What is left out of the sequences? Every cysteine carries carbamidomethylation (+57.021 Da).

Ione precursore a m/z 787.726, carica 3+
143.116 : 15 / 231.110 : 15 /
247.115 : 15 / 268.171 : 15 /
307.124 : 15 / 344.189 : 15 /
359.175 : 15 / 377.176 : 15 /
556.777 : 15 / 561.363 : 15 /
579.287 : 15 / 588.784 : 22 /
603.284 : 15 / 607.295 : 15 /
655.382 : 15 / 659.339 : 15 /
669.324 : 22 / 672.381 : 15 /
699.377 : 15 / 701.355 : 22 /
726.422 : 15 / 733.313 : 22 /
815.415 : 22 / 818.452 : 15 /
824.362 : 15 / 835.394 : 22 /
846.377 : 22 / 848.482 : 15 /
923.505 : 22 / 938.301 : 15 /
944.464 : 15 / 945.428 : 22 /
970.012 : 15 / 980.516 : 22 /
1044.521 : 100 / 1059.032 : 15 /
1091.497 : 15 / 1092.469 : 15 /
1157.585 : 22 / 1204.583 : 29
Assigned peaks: 655.382 y5; 726.422 y6 +A; 1044.521 y10; 1157.585 y11 +I; 359.175 b3 +NML; 701.355 b6 +DKV; 815.415 b7 +N; 944.464 b8 +E; 1091.497 b9 +M[Oxidation]; 1204.583 b10 +I; 659.339 b11^2 +I; 923.505 y9-CH4SO
Top candidate: NMLDKVNEM[Oxidation]IIGGGM[Oxidation]AFTFLK [probable]
Formula: C104H169N25O31S3
Theoretical neutral mass: 2360.1578 Da
Explained intensity: 40%
Cleavages seen: 9 of 20
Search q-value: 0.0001
Precursor neutral mass: 2360.156 Da
Residues the ladder does not order: N1-L3, D4-V6, G12-M15, F17-K21

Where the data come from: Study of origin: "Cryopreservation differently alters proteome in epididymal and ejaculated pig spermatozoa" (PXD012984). The sample was prepared from Sus scrofa domesticus. The study compares the proteome of fresh and frozen-thawed boar spermatozoa taken from the cauda epididymis and from the ejaculate of the same boars, which differ in how well they survive freezing. Four sperm sources (fresh and frozen-thawed, epididymal and ejaculated) were quantified by SWATH with three technical replicates each. The sample: material: spermatozoa. Proteolysis: trypsin. Recorded on TripleTOF 5600.